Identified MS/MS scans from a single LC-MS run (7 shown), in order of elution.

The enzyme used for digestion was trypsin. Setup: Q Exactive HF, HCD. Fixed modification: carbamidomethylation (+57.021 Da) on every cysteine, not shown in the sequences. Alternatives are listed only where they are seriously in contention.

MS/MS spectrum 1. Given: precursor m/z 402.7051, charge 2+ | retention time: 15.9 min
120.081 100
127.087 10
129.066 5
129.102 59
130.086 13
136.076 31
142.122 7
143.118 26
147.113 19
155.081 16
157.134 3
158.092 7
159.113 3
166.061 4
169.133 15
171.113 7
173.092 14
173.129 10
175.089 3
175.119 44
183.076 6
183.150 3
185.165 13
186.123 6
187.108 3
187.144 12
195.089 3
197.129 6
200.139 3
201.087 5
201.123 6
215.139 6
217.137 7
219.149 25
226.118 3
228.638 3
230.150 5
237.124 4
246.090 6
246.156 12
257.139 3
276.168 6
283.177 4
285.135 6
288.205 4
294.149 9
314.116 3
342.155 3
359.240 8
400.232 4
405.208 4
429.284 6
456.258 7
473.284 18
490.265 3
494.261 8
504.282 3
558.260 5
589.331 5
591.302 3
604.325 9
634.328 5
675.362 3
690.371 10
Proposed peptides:
1) EAMNLAR [99%]
PTMs: none
Theoretical neutral mass: 803.3960 Da
Bonds covered: 6 of 6
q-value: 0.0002
Order not shown by the fragments: none
Peak annotations:
120.081 100 ?
127.087 10 ?
129.066 5 ?
129.102 59 ?
130.086 13 ?
136.076 31 ?
142.122 7 ?
143.118 26 ?
147.113 19 ?
155.081 16 ?
157.134 3 ?
158.092 7 y1-17
159.113 3 ?
166.061 4 ?
169.133 15 ?
171.113 7 ?
173.092 14 a2
173.129 10 ?
175.089 3 ?
175.119 44 y1
183.076 6 b2-18
183.150 3 ?
185.165 13 ?
186.123 6 ?
187.108 3 ?
187.144 12 ?
195.089 3 ?
197.129 6 ?
200.139 3 ?
201.087 5 b2
201.123 6 ?
215.139 6 ?
217.137 7 ?
219.149 25 ?
226.118 3 ?
228.638 3 ?
230.150 5 ?
237.124 4 ?
246.090 6 ?
246.156 12 y2
257.139 3 ?
276.168 6 ?
283.177 4 ?
285.135 6 ?
288.205 4 ?
294.149 9 y5-17^2
314.116 3 b3-18
342.155 3 ?
359.240 8 y3
400.232 4 ?
405.208 4 ?
429.284 6 ?
456.258 7 y4-17
473.284 18 y4
490.265 3 ?
494.261 8 ?
504.282 3 ?
558.260 5 ?
589.331 5 ?
591.302 3 ?
604.325 9 y5
634.328 5 ?
675.362 3 y6
690.371 10 ?

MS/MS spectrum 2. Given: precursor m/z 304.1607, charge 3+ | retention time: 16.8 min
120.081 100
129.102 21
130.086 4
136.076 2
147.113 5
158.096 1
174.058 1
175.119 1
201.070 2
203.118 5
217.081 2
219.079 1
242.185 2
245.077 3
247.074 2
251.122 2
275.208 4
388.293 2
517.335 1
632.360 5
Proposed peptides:
1) FMDEIKK [99%]
PTMs: none
Theoretical neutral mass: 909.4630 Da
Bonds covered: 5 of 6
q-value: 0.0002
Order not shown by the fragments: F1-M2
Peak annotations:
120.081 100 imm F
129.102 21 y1-18
130.086 4 y1-17
136.076 2 ?
147.113 5 y1
158.096 1 ?
174.058 1 ?
175.119 1 ?
201.070 2 ?
203.118 5 ?
217.081 2 internal DE-28
219.079 1 internal MD-28
242.185 2 internal IK
245.077 3 internal DE
247.074 2 internal MD
251.122 2 a2
275.208 4 y2
388.293 2 y3
517.335 1 y4
632.360 5 y5

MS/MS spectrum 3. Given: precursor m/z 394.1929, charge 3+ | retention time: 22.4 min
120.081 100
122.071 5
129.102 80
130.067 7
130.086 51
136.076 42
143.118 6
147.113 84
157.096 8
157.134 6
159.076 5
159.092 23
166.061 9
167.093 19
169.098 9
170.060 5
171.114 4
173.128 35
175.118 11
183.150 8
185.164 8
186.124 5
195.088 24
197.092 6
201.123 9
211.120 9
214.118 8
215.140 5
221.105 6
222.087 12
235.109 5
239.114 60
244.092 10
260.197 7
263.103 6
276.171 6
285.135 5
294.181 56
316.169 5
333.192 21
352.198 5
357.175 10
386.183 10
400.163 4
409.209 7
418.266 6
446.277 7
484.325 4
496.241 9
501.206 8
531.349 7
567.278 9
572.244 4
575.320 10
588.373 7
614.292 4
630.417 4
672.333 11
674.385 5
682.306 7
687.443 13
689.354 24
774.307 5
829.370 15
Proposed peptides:
1) ITHFDASDFK [99%]
PTMs: none
Theoretical neutral mass: 1179.5560 Da
Bonds covered: 8 of 9
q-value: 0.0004
Order not shown by the fragments: I1-T2
Peak annotations:
120.081 100 imm F
122.071 5 ?
129.102 80 y1-18
130.067 7 ?
130.086 51 y1-17
136.076 42 ?
143.118 6 ?
147.113 84 y1
157.096 8 ?
157.134 6 ?
159.076 5 ?
159.092 23 ?
166.061 9 ?
167.093 19 ?
169.098 9 ?
170.060 5 ?
171.114 4 ?
173.128 35 ?
175.118 11 ?
183.150 8 ?
185.164 8 ?
186.124 5 ?
195.088 24 ?
197.092 6 ?
201.123 9 ?
211.120 9 ?
214.118 8 ?
215.140 5 b2
221.105 6 ?
222.087 12 ?
235.109 5 ?
239.114 60 ?
244.092 10 ?
260.197 7 ?
263.103 6 ?
276.171 6 y2-18
285.135 5 ?
294.181 56 y2
316.169 5 ?
333.192 21 ?
352.198 5 b3
357.175 10 ?
386.183 10 internal THF
400.163 4 internal HFD
409.209 7 y3
418.266 6 ?
446.277 7 ?
484.325 4 ?
496.241 9 y4
501.206 8 internal THFD
531.349 7 ?
567.278 9 y5
572.244 4 ?
575.320 10 ?
588.373 7 ?
614.292 4 b5
630.417 4 ?
672.333 11 ?
674.385 5 ?
682.306 7 y6
687.443 13 ?
689.354 24 ?
774.307 5 ?
829.370 15 y7
Likely also present: VGVIGTIK, charge 2, m/z 393.76; its peaks: b2 157.096, y2 260.197, y4 418.266, y5 531.349, y6 630.417, y7 687.443

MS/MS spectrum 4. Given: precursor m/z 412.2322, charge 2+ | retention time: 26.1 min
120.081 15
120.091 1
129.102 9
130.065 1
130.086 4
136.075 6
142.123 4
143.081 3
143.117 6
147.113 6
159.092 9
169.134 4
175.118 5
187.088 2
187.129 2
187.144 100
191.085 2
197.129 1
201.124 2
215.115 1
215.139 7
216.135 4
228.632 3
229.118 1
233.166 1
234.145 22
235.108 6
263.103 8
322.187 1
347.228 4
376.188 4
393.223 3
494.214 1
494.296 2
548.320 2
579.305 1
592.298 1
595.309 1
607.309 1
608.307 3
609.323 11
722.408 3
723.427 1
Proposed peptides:
1) TLDFISK [99%]
PTMs: none
Theoretical neutral mass: 822.4487 Da
Bonds covered: 6 of 6
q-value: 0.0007
Order not shown by the fragments: none
Peak annotations:
120.081 15 imm F
120.091 1 ?
129.102 9 y1-18
130.065 1 ?
130.086 4 y1-17
136.075 6 ?
142.123 4 ?
143.081 3 ?
143.117 6 ?
147.113 6 y1
159.092 9 ?
169.134 4 ?
175.118 5 ?
187.088 2 ?
187.129 2 ?
187.144 100 a2
191.085 2 ?
197.129 1 b2-18
201.124 2 internal IS
215.115 1 ?
215.139 7 b2
216.135 4 y2-18
228.632 3 ?
229.118 1 internal LD
233.166 1 ?
234.145 22 y2
235.108 6 internal DF-28
263.103 8 internal DF
322.187 1 ?
347.228 4 y3
376.188 4 internal LDF
393.223 3 ?
494.214 1 ?
494.296 2 y4
548.320 2 ?
579.305 1 ?
592.298 1 y5-17
595.309 1 ?
607.309 1 ?
608.307 3 ?
609.323 11 y5
722.408 3 y6
723.427 1 ?

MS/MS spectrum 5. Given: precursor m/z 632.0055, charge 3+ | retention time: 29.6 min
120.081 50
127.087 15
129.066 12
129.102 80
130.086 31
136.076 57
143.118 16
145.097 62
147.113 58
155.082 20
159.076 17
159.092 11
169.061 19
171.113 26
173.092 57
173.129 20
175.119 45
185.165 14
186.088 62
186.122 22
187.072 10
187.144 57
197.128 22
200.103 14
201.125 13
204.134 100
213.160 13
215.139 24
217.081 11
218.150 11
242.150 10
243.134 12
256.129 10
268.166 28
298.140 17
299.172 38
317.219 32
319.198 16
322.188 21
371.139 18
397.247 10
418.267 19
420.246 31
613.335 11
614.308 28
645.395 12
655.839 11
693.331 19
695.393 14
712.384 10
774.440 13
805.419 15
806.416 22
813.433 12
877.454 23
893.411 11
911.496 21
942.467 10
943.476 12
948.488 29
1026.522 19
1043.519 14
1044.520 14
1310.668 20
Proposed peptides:
1) ATIGQIGNLDHENLTIGK [99%]
PTMs: none
Theoretical neutral mass: 1892.9956 Da
Bonds covered: 11 of 17
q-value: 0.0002
Order not shown by the fragments: A1-T2, I3-Q5, G7-L9, N13-L14
Peak annotations:
120.081 50 ?
127.087 15 ?
129.066 12 ?
129.102 80 y1-18
130.086 31 y1-17
136.076 57 ?
143.118 16 ?
145.097 62 a2
147.113 58 y1
155.082 20 b2-18
159.076 17 ?
159.092 11 ?
169.061 19 ?
171.113 26 ?
173.092 57 b2
173.129 20 ?
175.119 45 ?
185.165 14 ?
186.088 62 ?
186.122 22 y2-18
187.072 10 ?
187.144 57 ?
197.128 22 ?
200.103 14 ?
201.125 13 y4-17^2
204.134 100 y2
213.160 13 ?
215.139 24 ?
217.081 11 ?
218.150 11 ?
242.150 10 ?
243.134 12 ?
256.129 10 ?
268.166 28 b3-18
298.140 17 ?
299.172 38 internal IGQ
317.219 32 y3
319.198 16 ?
322.188 21 ?
371.139 18 ?
397.247 10 ?
418.267 19 y4
420.246 31 ?
613.335 11 ?
614.308 28 ?
645.395 12 y6
655.839 11 y12^2
693.331 19 ?
695.393 14 ?
712.384 10 y13^2
774.440 13 y7
805.419 15 ?
806.416 22 ?
813.433 12 ?
877.454 23 ?
893.411 11 ?
911.496 21 y8
942.467 10 ?
943.476 12 ?
948.488 29 ?
1026.522 19 y9
1043.519 14 ?
1044.520 14 ?
1310.668 20 y12

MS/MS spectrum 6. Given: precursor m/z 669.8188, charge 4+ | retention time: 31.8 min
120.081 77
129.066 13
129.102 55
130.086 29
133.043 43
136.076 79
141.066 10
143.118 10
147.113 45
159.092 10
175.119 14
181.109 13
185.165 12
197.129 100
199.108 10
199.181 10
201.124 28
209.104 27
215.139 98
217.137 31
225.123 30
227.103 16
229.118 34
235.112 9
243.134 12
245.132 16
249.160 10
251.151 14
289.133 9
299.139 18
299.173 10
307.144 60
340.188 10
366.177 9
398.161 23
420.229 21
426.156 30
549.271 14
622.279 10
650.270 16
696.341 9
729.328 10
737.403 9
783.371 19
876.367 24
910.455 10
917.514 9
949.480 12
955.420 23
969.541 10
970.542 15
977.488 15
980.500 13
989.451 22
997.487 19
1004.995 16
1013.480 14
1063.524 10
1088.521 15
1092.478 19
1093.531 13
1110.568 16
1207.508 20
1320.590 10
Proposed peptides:
1) ELGCAHPEIVLHLDHGDSFELCK [99%]
PTMs: only the fixed ones
Theoretical neutral mass: 2675.2472 Da
Bonds covered: 13 of 22
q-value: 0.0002
Order not shown by the fragments: E1-L2, G3-H6, P7-L11, G16-D17
Peak annotations:
120.081 77 imm F
129.066 13 ?
129.102 55 y1-18
130.086 29 y1-17
133.043 43 imm C(cam)
136.076 79 ?
141.066 10 ?
143.118 10 ?
147.113 45 y1
159.092 10 ?
175.119 14 ?
181.109 13 internal AH-28
185.165 12 ?
197.129 100 ?
199.108 10 internal PE-28
199.181 10 ?
201.124 28 internal LD-28
209.104 27 internal AH
215.139 98 a2
217.137 31 ?
225.123 30 b2-18
227.103 16 internal PE
229.118 34 internal LD
235.112 9 ?
243.134 12 b2
245.132 16 ?
249.160 10 ?
251.151 14 internal LH
289.133 9 y2-18
299.139 18 ?
299.173 10 ?
307.144 60 y2
340.188 10 internal PEI
366.177 9 internal HLD
398.161 23 ?
420.229 21 y3
426.156 30 internal GCAH
549.271 14 y4
622.279 10 ?
650.270 16 b6-18
696.341 9 y5
729.328 10 y12^2
737.403 9 ?
783.371 19 y6
876.367 24 b8-18
910.455 10 ?
917.514 9 ?
949.480 12 ?
955.420 23 y8
969.541 10 ?
970.542 15 ?
977.488 15 ?
980.500 13 ?
989.451 22 b9-18
997.487 19 ?
1004.995 16 y17^2
1013.480 14 ?
1063.524 10 ?
1088.521 15 b10-18
1092.478 19 y9
1093.531 13 ?
1110.568 16 ?
1207.508 20 y10
1320.590 10 y11

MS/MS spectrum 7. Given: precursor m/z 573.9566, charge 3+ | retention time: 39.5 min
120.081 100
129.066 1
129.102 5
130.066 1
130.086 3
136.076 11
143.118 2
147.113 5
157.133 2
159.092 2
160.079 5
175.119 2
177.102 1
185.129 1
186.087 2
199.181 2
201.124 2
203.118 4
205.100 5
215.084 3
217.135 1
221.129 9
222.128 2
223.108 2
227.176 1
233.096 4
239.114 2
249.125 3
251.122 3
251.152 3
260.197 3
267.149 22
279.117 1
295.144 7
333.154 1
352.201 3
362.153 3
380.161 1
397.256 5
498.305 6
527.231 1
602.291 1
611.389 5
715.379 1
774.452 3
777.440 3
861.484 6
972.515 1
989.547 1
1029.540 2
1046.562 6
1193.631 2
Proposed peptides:
1) FFMTFGQSYLTHLK [99%]
PTMs: none
Theoretical neutral mass: 1718.8490 Da
Bonds covered: 11 of 13
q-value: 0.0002
Order not shown by the fragments: M3-T4
Peak annotations:
120.081 100 imm F
129.066 1 ?
129.102 5 y1-18
130.066 1 ?
130.086 3 y1-17
136.076 11 imm Y
143.118 2 ?
147.113 5 y1
157.133 2 ?
159.092 2 ?
160.079 5 ?
175.119 2 ?
177.102 1 ?
185.129 1 ?
186.087 2 internal GQ
199.181 2 ?
201.124 2 ?
203.118 4 ?
205.100 5 internal MT-28
215.084 3 internal MT-18
217.135 1 ?
221.129 9 internal TF-28
222.128 2 ?
223.108 2 ?
227.176 1 ?
233.096 4 internal MT
239.114 2 internal TH
249.125 3 internal TF
251.122 3 internal FM-28
251.152 3 internal HL
260.197 3 y2
267.149 22 a2
279.117 1 internal FM
295.144 7 b2
333.154 1 internal FGQ
352.201 3 internal LTH
362.153 3 ?
380.161 1 ?
397.256 5 y3
498.305 6 y4
527.231 1 b4
602.291 1 ?
611.389 5 y5
715.379 1 ?
774.452 3 y6
777.440 3 ?
861.484 6 y7
972.515 1 y8-17
989.547 1 y8
1029.540 2 y9-17
1046.562 6 y9
1193.631 2 y10